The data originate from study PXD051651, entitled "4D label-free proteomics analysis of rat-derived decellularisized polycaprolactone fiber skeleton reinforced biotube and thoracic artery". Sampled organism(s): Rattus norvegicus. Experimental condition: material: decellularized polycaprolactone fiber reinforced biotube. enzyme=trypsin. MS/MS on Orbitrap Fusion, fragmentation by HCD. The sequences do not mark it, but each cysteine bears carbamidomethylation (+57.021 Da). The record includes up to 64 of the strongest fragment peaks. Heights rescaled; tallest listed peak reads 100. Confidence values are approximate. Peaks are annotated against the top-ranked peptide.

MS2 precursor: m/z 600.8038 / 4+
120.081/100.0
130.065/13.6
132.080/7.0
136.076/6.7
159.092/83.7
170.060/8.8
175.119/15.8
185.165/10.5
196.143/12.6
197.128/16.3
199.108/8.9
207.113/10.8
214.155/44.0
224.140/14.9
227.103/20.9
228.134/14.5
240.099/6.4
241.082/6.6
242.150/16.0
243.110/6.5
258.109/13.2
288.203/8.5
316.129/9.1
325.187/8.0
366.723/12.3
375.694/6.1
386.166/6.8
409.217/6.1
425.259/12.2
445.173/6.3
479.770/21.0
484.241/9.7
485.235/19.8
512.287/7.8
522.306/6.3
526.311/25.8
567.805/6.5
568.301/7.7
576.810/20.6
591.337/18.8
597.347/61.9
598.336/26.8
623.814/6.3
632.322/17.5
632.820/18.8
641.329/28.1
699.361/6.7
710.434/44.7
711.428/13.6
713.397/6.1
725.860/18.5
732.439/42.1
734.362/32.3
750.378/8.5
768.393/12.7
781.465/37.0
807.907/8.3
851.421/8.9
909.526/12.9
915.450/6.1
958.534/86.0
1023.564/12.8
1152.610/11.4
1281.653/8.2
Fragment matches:
mz,ion
175.119,y1
288.203,y2
425.259,y3
526.311,y4
597.347,y5
710.434,y6
781.465,y7
909.526,y8
1023.564,y9
512.287,y9^2+
1152.610,y10
576.810,y10^2+
1281.653,y11
641.329,y11^2+
807.907,y13^2+
851.421,y14^2+
228.134,b2
485.235,b4
699.361,b6
567.805,y10-H2O^2+
568.301,y10-NH3^2+
632.322,y11-H2O^2+
632.820,y11-NH3^2+
725.860,y12-NH3^2+
768.393,b7-H2O
915.450,b8-H2O
214.155,int QL-CO
240.099,int QE-H2O
242.150,int QL
243.110,int NQ
258.109,int QE
316.129,int WE
386.166,int QEQ
445.173,int WEE
120.081,immonium F
159.092,immonium W
Leading candidate: VQEQLTSFWEENQALATHIR (high)
Modified residues: none
Chemical formula: C106H162N30O34
Theoretical neutral mass: 2399.1870 Da
Bonds covered: 15 of 19
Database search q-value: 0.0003
From protein: Laminin subunit alpha-5 (Lama5, F1MAN8)
Residues: 2350-2369
Taxon: Rattus norvegicus
Precursor neutral mass: 2399.186 Da